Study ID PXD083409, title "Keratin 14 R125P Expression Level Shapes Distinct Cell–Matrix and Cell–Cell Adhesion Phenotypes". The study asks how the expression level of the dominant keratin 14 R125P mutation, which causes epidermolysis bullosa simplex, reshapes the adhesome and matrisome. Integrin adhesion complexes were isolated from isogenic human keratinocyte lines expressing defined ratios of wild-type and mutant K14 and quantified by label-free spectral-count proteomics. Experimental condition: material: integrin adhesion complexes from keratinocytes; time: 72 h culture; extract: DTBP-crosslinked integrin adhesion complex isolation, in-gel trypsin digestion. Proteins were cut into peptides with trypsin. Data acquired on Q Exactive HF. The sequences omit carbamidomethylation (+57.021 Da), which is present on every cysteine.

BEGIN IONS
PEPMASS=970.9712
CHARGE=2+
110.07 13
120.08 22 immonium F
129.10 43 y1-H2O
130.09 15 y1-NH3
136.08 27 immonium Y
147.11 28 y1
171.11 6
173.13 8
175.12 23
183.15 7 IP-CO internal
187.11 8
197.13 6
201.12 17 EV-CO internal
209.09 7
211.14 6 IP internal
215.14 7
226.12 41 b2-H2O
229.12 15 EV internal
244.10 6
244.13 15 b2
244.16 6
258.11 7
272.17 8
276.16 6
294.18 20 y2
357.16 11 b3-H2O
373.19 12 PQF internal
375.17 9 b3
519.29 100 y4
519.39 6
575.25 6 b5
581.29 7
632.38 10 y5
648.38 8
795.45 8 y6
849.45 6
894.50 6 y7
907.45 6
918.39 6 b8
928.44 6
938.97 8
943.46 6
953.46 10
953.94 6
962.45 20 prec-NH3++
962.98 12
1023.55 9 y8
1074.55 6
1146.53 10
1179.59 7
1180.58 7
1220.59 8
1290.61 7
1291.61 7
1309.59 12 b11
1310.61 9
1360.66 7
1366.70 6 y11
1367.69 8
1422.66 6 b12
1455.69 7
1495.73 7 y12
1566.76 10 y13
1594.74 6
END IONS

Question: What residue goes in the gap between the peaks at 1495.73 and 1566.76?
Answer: Delta = 71.03; match: alanine (A) (residue mass 71.04).

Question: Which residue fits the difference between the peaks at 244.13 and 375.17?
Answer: That is a gap of 131.04, so it matches methionine (M) (residue mass 131.04).

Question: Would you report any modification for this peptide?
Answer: No.

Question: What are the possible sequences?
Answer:
1. DKMAEDEVEVYIPQFK: 99%

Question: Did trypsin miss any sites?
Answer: Yes; the enzyme missed 1, after K2.